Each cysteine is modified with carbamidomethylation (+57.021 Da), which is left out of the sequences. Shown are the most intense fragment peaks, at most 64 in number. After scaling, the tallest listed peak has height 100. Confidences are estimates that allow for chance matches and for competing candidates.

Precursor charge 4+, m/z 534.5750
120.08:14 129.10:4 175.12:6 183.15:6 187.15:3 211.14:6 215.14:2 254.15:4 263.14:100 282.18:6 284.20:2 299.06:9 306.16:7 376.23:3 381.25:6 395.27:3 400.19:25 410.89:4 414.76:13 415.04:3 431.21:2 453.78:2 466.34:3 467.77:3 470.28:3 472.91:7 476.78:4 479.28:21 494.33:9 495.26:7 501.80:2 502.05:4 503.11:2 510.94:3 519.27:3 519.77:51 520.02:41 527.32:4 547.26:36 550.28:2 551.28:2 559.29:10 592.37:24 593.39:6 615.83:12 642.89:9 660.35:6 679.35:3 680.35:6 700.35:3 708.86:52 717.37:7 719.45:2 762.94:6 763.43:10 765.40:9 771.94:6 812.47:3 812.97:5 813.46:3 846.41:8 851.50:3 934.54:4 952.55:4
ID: LPLAVVGSNTIIEVNGKRVR [0.90]
Mods: none | Calculated monoisotopic mass: 2134.2586 Da | Precursor error: +5.7 ppm | Share of listed intensity explained: 25% | From protein: Septin-7 (SEPTIN7, Q16181) | Residues: 244-263 | Organism: Homo sapiens | Neutral mass: 2134.271 Da
Explained peaks: 175.12: y1, 414.76: y7^2, 479.28: y8^2, 592.37: y10^2, 642.89: y11^2, 771.94: y14^2, 211.14: b2, 395.27: b4, 494.33: b5, 851.50: b9, 952.55: b10, 470.28: y8-H2O^2, 762.94: y14-H2O^2, 763.43: y14-NH3^2, 812.47: y15-H2O^2, 812.97: y15-NH3^2, 719.45: b8-H2O, 934.54: b10-H2O, 183.15: a2, 466.34: a5, 282.18: int PLA, 284.20: int LAV, 381.25: int PLAV

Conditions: Source organism: Homo sapiens. Digestion protease: trypsin. Peptide fragmentation: HCD.